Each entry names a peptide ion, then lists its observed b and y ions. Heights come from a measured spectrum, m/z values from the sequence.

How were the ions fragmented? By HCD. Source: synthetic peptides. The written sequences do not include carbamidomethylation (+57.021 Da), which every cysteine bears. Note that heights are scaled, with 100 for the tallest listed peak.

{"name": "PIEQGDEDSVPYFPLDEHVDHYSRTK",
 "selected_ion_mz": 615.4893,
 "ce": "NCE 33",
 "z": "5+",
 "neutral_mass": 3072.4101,
 "mzs": [1596.78, 1499.72, 1386.64, 1271.61, 1142.57, 1070.46, 1005.51, 1002.48, 971.40, 953.96, 906.44, 884.36, 872.43, 807.36, 798.89, 791.42, 769.34, 750.37, 693.82, 668.66, 654.36, 640.29, 636.31, 636.31, 581.95, 571.79, 532.93, 525.27, 503.26, 491.29, 468.25, 453.73, 424.54, 404.26, 396.21, 381.53, 340.19, 327.68, 248.16, 211.14, 147.11],
 "intensities": [1, 1, 2, 2, 4, 2, 4, 2, 15, 11, 11, 14, 41, 4, 100, 20, 10, 14, 16, 17, 9, 21, 17, 17, 14, 8, 32, 4, 5, 10, 14, 3, 4, 2, 7, 2, 12, 2, 2, 13, 3],
 "label": ["y13", "y12", "y11", "y10", "y9", "b10", "y8", "y16^2+", "b9", "y15^2+", "y7", "b8", "y14^2+", "b21^3+", "y13^2+", "y6", "b7", "y12^2+", "y11^2+", "y16^3+", "y5", "b6", "y10^2+", "y15^3+", "y14^3+", "y9^2+", "y13^3+", "b5", "y8^2+", "y4", "b4", "y7^2+", "y10^3+", "y3", "y6^2+", "y9^3+", "b3", "y5^2+", "y2", "b2", "y1"]}

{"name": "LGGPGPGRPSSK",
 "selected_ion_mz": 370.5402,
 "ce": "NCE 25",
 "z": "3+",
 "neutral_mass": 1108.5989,
 "mzs": [785.43, 728.40, 631.35, 498.76, 470.25, 441.74, 418.23, 393.22, 364.71, 234.14, 228.13, 171.11, 147.11],
 "intensities": [9, 11, 1, 100, 35, 41, 3, 11, 9, 2, 4, 11, 2],
 "label": ["y8", "y7", "y6", "y11^2+", "y10^2+", "y9^2+", "y4", "y8^2+", "y7^2+", "y2", "b3", "b2", "y1"]}

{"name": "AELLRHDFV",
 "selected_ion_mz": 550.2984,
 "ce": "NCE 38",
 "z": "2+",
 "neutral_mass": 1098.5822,
 "mzs": [1028.55, 899.51, 835.44, 786.43, 720.42, 673.34, 583.36, 517.24, 450.26, 418.22, 360.71, 314.17, 265.15, 201.09, 118.09],
 "intensities": [7, 59, 49, 44, 9, 26, 29, 13, 6, 31, 8, 18, 17, 100, 11],
 "label": ["y8", "y7", "b7", "y6", "b6", "y5", "b5", "y4", "y7^2+", "b7^2+", "b6^2+", "b3", "y2", "b2", "y1"]}

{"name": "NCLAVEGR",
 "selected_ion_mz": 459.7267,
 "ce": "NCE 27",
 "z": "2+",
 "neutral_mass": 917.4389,
 "mzs": [804.40, 644.37, 558.27, 531.29, 460.25, 459.20, 402.71, 388.16, 361.18, 322.69, 275.08, 232.14, 175.12],
 "intensities": [4, 88, 1, 100, 38, 6, 6, 19, 19, 1, 53, 14, 2],
 "label": ["y7", "y6", "b5", "y5", "y4", "b4", "y7^2+", "b3", "y3", "y6^2+", "b2", "y2", "y1"]}

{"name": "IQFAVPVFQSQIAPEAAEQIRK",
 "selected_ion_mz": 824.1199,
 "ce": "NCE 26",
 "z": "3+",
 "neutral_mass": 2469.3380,
 "mzs": [1912.03, 1715.91, 1568.84, 1440.78, 1358.75, 1353.75, 1245.66, 1225.69, 1179.13, 1117.60, 1115.10, 1112.61, 1041.57, 1041.57, 1030.57, 1006.05, 956.52, 944.52, 907.99, 858.46, 815.47, 784.92, 755.45, 744.44, 720.89, 677.38, 673.40, 656.38, 613.35, 559.32, 556.81, 544.36, 521.29, 460.26, 416.30, 389.22, 303.21, 242.15, 147.11],
 "intensities": [1, 1, 1, 2, 1, 1, 1, 2, 1, 1, 32, 8, 23, 23, 1, 10, 100, 1, 1, 5, 1, 1, 1, 1, 1, 1, 1, 1, 1, 9, 1, 1, 2, 11, 1, 8, 1, 24, 1],
 "label": ["y17", "y15", "y14", "y13", "b12", "y12", "b11", "y11", "y21^2+", "b10", "y20^2+", "y10", "y19^2+", "y9", "b9", "y18^2+", "y17^2+", "y8", "y16^2+", "y15^2+", "y7", "y14^2+", "b7", "y6", "y13^2+", "y12^2+", "y5", "b6", "y11^2+", "b5", "y10^2+", "y4", "y9^2+", "b4", "y3", "b3", "y2", "b2", "y1"]}

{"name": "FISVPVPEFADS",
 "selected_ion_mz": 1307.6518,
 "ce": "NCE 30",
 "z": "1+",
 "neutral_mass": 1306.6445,
 "mzs": [1016.55, 960.47, 861.40, 764.35, 665.28, 643.38, 568.22, 544.31, 447.26, 439.18, 348.19, 292.11, 261.16, 221.08],
 "intensities": [1, 2, 21, 2, 100, 1, 1, 3, 1, 11, 9, 1, 10, 5],
 "label": ["b9", "y9", "y8", "y7", "y6", "b6", "y5", "b5", "b4", "y4", "b3", "y3", "b2", "y2"]}